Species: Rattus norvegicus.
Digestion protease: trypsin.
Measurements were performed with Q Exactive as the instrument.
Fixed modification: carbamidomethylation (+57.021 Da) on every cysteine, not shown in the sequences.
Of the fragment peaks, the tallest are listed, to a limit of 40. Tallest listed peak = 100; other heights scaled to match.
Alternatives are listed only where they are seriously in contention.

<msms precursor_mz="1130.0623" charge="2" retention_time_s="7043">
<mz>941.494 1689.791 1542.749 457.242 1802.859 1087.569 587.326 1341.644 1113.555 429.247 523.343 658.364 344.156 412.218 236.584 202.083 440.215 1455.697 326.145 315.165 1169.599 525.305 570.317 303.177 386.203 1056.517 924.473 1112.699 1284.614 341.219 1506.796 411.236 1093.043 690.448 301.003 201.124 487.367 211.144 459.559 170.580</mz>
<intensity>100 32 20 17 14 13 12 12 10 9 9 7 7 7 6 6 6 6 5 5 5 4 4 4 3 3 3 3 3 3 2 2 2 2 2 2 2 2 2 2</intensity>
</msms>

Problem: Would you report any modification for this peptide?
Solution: None.

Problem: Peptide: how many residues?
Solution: Residues: 22.

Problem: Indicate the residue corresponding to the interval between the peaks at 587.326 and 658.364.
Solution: Here the gap is 71.038, a match for alanine (A) with its residue mass of 71.037.

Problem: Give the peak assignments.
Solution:
| m/z | ion |
|---|---|
| 202.08 | int(SN) |
| 303.18 | y2 |
| 315.17 | int(SNI) |
| 326.15 | b4-H2O |
| 341.22 | int(NII) |
| 344.16 | b4 |
| 386.20 | int(ASNI) |
| 429.25 | a5 |
| 440.22 | b5-NH3 |
| 457.24 | b5 |
| 570.32 | b6 |
| 587.33 | y6 |
| 658.36 | y7 |
| 924.47 | y9-NH3 |
| 941.49 | y9 |
| 1056.52 | y10 |
| 1169.60 | y11 |
| 1284.61 | y12 |
| 1341.64 | y13 |
| 1455.70 | y14 |
| 1542.75 | y15 |
| 1689.79 | y16 |
| 1802.86 | y17 |

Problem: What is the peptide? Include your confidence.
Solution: AASNIIFSNGDLDPWAGGGIQR (99%)

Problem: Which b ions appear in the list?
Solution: b4, b5 and b6.